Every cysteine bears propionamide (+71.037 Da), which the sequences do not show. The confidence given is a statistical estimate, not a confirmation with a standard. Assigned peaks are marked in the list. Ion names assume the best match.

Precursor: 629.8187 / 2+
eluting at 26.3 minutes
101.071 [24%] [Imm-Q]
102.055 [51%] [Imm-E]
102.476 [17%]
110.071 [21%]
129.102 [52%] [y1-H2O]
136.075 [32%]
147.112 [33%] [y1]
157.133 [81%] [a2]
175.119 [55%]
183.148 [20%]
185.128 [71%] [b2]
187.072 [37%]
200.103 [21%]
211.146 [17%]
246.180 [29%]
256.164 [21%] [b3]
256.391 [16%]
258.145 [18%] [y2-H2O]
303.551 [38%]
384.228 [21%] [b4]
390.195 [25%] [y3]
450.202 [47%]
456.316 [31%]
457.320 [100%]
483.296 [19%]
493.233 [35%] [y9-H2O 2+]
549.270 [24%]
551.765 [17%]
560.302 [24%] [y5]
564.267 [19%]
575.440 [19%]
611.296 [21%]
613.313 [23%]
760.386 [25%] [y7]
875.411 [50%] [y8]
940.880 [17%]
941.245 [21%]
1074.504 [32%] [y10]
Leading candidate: ALAQDAEAVNEK (0.99)
Mods: none; Calculated monoisotopic mass: 1257.6201 Da; Error: +2.2 ppm; Matched intensity: 46%; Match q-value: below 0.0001; From protein: Laminin subunit alpha-2 (LAMA2, F1MMT2); Taxon: Bos taurus; Residues whose order the peaks leave open: A1-L2, A6-E7, A8-V9, N10-E11

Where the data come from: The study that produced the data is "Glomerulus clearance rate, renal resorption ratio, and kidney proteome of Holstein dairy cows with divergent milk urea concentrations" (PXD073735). The biological material was derived from Bos taurus. Recorded for this sample: strain: German Holstein; material: kidney cortex and medulla; medium: total mixed ration, 15% crude protein. Digested with trypsin. The peptides were measured on Q Exactive HF.